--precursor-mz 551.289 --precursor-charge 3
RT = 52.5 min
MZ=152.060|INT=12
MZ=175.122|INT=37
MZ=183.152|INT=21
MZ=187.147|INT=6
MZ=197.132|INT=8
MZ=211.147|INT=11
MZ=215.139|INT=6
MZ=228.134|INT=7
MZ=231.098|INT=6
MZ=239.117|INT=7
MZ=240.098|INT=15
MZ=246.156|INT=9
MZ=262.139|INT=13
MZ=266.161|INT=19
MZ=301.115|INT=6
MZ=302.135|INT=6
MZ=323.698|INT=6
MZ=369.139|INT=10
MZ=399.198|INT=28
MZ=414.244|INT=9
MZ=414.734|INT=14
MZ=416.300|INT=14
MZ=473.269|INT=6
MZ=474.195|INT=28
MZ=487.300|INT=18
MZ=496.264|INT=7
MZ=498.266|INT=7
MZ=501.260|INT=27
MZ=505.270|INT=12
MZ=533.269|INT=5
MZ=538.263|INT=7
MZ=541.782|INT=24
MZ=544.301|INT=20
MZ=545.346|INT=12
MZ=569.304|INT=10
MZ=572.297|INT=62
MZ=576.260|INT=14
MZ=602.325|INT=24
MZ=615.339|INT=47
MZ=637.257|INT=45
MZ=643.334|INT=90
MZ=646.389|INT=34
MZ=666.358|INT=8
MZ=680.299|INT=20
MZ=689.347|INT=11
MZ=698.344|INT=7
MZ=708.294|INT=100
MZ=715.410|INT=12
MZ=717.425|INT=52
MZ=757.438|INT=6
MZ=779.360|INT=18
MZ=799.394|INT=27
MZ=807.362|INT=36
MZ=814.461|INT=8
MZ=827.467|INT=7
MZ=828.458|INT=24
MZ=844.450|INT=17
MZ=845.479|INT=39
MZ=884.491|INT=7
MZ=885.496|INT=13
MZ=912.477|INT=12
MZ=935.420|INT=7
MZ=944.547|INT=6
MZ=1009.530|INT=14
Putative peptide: DRSDYAVQATELKR
Probability: 0.90
Alternatives: -
Modifications: none | Explained intensity: 38% | Cleavages seen: 8 of 13 | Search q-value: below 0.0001 | Order not shown by the fragments: D1-D4, L12-R14
Peak labels:
416.30  y3
545.35  y4
646.39  y5
323.70  y5++
717.43  y6
845.48  y7
944.55  y8
474.20  b4
637.26  b5
708.29  b6
807.36  b7
935.42  b8
827.47  y7-H2O
828.46  y7-NH3
414.24  y7-H2O++
414.73  y7-NH3++
680.30  a6
302.14  int ATE
Another precursor seems to contribute: QQEIDQLAR/2 at m/z 550.79, with y2 246.16, y4 487.30, y5 602.33, y6 715.41, y7 844.45

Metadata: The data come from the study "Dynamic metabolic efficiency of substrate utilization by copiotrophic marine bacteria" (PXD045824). Species listed for the study: Alteromonas macleodii and Ruegeria pomeroyi DSS-3. Sample conditions: strain: DSS-3; material: cells; medium: glucose + acetate. For digestion, trypsin was used. Instrument: Orbitrap Fusion.